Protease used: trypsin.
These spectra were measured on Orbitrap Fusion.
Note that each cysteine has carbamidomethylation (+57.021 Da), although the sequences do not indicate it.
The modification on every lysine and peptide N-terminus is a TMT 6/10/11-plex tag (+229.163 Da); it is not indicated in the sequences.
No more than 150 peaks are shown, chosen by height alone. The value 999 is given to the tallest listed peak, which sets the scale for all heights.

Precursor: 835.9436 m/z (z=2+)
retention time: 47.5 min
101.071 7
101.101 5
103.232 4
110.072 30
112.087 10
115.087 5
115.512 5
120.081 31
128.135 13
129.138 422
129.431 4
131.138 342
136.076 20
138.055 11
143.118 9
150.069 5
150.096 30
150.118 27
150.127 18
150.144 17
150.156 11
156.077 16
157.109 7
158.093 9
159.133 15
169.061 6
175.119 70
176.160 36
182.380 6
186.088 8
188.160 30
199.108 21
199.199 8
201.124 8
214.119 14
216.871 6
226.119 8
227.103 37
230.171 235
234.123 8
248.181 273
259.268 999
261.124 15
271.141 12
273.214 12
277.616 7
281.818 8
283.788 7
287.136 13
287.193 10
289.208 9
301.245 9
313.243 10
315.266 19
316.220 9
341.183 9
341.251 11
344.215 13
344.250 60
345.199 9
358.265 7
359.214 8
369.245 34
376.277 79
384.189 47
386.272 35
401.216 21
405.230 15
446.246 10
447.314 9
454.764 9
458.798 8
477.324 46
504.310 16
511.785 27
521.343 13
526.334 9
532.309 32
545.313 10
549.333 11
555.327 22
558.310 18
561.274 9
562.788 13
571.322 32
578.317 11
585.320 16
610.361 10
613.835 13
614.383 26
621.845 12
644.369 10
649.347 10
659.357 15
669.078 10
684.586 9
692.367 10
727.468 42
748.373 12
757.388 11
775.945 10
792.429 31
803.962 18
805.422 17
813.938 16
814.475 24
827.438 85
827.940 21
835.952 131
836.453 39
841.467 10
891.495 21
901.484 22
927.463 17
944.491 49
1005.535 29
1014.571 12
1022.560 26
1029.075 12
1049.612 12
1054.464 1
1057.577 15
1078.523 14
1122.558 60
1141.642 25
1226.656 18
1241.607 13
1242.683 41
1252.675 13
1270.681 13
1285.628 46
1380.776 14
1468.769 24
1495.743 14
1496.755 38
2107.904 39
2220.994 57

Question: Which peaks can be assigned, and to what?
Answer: 175.119 = y1 +R, 401.216 = y3 +PE, 1122.558 = y9, 1285.628 = y10 +Y, 386.272 = b1 +R, 549.333 = b2 +Y, 454.764 = b5++ +PYV, 1022.560 = b6 +N, 511.785 = b6++, 585.320 = b7++ +F, 1270.681 = b8 +T, 157.109 = y1-H2O, 158.093 = y1-NH3, 287.136 = y2-NH3, 384.189 = y3-NH3, 532.309 = b2-NH3, 792.429 = b4-NH3, 891.495 = b5-NH3, 446.246 = b5-NH3++, 1005.535 = b6-NH3, 1252.675 = b8-H2O, 521.343 = a2, 1242.683 = a8, 827.438 = prec-NH3++, 835.952 = prec++, 112.087 = immonium R-NH3, 120.081 = immonium F, 136.076 = immonium Y, 230.171 = cleaved tag, 128.135 = reporter, 129.138 = reporter, 131.138 = reporter, 827.940 = prec-NH3++ iso1, 836.453 = prec++ iso1

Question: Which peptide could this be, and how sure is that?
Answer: RYPYVNFTPER
ID confidence: 99%